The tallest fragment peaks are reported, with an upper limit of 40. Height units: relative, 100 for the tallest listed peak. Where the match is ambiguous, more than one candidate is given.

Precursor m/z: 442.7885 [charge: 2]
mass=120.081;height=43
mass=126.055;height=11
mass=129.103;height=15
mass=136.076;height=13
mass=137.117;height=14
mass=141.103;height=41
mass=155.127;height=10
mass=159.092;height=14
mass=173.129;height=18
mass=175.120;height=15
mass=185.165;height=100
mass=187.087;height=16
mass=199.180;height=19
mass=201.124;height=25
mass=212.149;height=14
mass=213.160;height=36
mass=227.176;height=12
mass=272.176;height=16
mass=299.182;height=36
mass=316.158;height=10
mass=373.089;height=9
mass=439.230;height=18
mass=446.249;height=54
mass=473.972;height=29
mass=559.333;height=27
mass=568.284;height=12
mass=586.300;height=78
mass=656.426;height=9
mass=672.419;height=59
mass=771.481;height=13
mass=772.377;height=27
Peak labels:
155.13,y1
212.15,y2
299.18,y3
446.25,y4
559.33,y5
672.42,y6
771.48,y7
213.16,b2
137.12,y1-H2O
185.17,a2
199.18,int(LL-CO)
227.18,int(LL)
120.08,immonium F
Proposed sequence: LVLLFSGK(+8) (almost certain)
Modified residues: a heavy SILAC label on K8
Formula: C37[13C]6H73N7[15N]2O10
Explained intensity: 54%
Protein match: Phosphomevalonate kinase (PMVK, Q15126)
Residues: 10-17
Taxon: Homo sapiens
Neutral mass: 883.562 Da
Order not shown by the fragments: none

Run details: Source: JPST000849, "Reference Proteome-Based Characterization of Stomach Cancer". The sample derives from Homo sapiens. Sample details: strain: SNU-1; material: cells; health: stomach cancer; fraction: fraction 7. Digestion of the proteins employed trypsin. Instrument: Q Exactive, HCD.